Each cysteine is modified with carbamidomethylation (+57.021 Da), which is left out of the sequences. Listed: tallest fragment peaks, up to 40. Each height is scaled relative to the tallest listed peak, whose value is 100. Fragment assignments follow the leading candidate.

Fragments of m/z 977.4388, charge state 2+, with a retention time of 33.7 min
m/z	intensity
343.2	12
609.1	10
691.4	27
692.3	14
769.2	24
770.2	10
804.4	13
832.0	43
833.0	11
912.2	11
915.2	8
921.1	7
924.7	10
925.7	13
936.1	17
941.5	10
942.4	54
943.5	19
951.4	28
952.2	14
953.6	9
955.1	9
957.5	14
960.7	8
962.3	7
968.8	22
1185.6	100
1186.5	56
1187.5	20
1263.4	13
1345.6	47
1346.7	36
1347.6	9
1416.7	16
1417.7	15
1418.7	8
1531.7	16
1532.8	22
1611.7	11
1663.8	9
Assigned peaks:
mz,ion
343.2,y3 +PVK
691.4,y6 +SFN
804.4,y7 +I
1185.6,y11
1345.6,y12 +C
1416.7,y13 +A
1531.7,y14 +N(deam)
832.0,y15²⁺ +M
912.2,y16²⁺ +C
609.1,b5
769.2,b6 +C
1263.4,b11
1611.7,b14 +SFN
957.5,y9-H2O
962.3,b8-NH3
692.3,y6 isotope
770.2,b6 isotope
1186.5,y11 isotope
1346.7,y12 isotope
1417.7,y13 isotope
Possible sequences:
1) MCMN(deam)ACPLGNISFNPVK - high
Mods: deamidation on N4
Molecular formula: C82H132N22O25S4
Calculated monoisotopic mass: 1952.8617 Da
Explained intensity: 62%
Cleavages seen: 9 of 16
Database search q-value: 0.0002
Precursor neutral mass: 1952.863 Da

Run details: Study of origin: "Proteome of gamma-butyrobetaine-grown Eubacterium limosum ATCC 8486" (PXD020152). Organism: Eubacterium limosum. Recorded for this sample: strain: ATCC 8486; genome: CP019962.1; material: cells; treatment: gamma-butyrobetaine as growth substrate; dose: 50 mM; medium: defined anaerobic low salt medium. Digest: trypsin. Recorded on Orbitrap Fusion. Low-resolution MS/MS; allow 0.5 m/z on fragment masses.